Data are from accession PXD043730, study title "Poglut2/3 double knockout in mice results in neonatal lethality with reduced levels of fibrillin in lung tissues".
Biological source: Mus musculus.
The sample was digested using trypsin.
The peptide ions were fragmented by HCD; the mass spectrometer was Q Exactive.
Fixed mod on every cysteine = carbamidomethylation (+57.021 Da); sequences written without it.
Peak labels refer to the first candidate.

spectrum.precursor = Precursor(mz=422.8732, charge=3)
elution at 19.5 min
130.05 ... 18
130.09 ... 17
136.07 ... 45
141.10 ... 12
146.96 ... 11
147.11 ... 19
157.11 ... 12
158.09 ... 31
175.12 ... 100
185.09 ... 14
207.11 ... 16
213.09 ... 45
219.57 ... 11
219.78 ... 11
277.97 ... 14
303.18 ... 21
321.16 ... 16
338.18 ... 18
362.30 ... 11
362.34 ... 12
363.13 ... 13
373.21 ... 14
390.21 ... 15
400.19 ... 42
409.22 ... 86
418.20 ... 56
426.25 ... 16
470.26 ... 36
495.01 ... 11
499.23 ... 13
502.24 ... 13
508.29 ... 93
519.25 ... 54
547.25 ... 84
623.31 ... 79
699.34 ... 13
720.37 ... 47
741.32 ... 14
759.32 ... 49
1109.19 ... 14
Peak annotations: 175.12 -> y1 +R, 338.18 -> y2 +Y, 409.22 -> y3 +A, 508.29 -> y4 +V, 623.31 -> y5 +D, 720.37 -> y6 +P, 418.20 -> b4, 547.25 -> b5 +E, 759.32 -> b7 +PD, 157.11 -> y1-H2O, 158.09 -> y1-NH3, 321.16 -> y2-NH3, 400.19 -> b4-H2O, 741.32 -> b7-H2O, 303.18 -> a3, 390.21 -> a4, 519.25 -> a5, 185.09 -> internal PD-CO, 213.09 -> internal PD, 136.07 -> imm. Y
First choice: RSSSEPDVAYR [confident]
Modified residues: none | Calculated monoisotopic mass: 1265.6000 Da | Mass error: -1.8 ppm | Cleavages seen: 7 of 10 | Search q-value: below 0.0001 | Protein: Collagen alpha-1(V) chain (Col5a1, O88207) | Position in protein: 66-76